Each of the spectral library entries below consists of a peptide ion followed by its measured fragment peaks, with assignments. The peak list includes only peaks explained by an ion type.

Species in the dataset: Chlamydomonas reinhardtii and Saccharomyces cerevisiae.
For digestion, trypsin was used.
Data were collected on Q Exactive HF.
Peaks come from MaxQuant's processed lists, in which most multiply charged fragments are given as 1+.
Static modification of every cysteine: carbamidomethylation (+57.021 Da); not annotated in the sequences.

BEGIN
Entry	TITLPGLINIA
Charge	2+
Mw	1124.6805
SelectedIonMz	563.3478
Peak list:
* <86.097, 100> (immonium L/I)
* <87.056, 9> (immonium N)
* <155.082, 7> (internal PG)
* <187.144, 92> (a2)
* <200.140, 20> (internal IN-CO)
* <203.140, 14> (y2)
* <215.139, 38> (b2)
* <228.135, 29> (internal IN)
* <268.166, 29> (internal LPG)
* <298.176, 39> (b3-H2O)
* <316.186, 24> (b3)
* <341.218, 7> (internal LIN)
* <381.250, 18> (internal LPGL)
* <411.259, 12> (b4-H2O)
* <429.270, 6> (b4)
* <495.292, 37> (internal PGLIN)
* <565.333, 5> (b6-H2O)
* <583.347, 6> (b6)
* <608.378, 16> (internal PGLINI)
* <678.419, 14> (b7-H2O)
* <696.428, 8> (b7)
* <697.425, 13> (y7)
* <791.502, 3> (b8-H2O)
END
Est. probability: 99%

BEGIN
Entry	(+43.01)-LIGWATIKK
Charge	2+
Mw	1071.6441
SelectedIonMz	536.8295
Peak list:
* <84.081, 13> (immonium K-NH3)
* <86.097, 100> (immonium L/I)
* <129.103, 50> (a1)
* <130.087, 10> (y1-NH3)
* <147.113, 15> (y1)
* <157.097, 31> (b1)
* <159.092, 5> (immonium W)
* <171.113, 4> (internal IG)
* <197.130, 7> (internal TI-H2O)
* <215.139, 11> (internal TI)
* <270.181, 6> (b2)
* <275.208, 7> (y2)
* <327.203, 5> (b3)
* <402.244, 5> (y7++)
* <489.341, 4> (y4)
* <560.378, 6> (y5)
* <746.457, 31> (y6)
* <803.477, 35> (y7)
* <916.560, 10> (y8)
END
Est. probability: 85%